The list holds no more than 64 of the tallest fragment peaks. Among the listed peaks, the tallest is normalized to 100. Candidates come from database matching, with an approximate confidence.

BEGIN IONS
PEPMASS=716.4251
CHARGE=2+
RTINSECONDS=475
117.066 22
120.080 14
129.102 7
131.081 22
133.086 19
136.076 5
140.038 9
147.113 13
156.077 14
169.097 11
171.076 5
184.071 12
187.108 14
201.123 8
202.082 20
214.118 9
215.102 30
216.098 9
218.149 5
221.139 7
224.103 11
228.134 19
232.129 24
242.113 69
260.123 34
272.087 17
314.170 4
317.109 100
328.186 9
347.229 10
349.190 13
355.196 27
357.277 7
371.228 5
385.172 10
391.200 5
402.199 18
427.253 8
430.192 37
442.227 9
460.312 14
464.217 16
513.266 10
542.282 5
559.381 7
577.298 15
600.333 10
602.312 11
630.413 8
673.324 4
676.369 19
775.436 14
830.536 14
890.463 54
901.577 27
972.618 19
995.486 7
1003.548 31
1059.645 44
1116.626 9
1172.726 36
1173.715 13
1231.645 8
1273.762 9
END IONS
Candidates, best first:
1. [Carbamidomethyl]-TTLSAAISAVLSLK (prob. 75%)
Peak labels: {"y1": 147.11, "y3": 347.23, "y4": 460.31, "y5": 559.38, "y6": 630.41, "y8": 830.54, "y9": 901.58, "y10": 972.62, "y11": 1059.65, "y12": 1172.73, "y13": 1273.76, "b2": 260.12, "b6": 602.31, "y1-H2O": 129.10, "b2-H2O": 242.11, "b3-H2O": 355.20, "b4-H2O": 442.23, "b5-H2O": 513.27, "a1": 131.08, "a2": 232.13, "internal ISAV": 371.23}

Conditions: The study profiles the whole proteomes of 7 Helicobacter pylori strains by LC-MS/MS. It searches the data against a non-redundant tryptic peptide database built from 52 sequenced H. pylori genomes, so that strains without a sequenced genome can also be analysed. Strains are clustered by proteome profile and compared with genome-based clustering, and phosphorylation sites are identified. Sample conditions: organism: Helicobacter pylori. Protein digestion was performed with trypsin.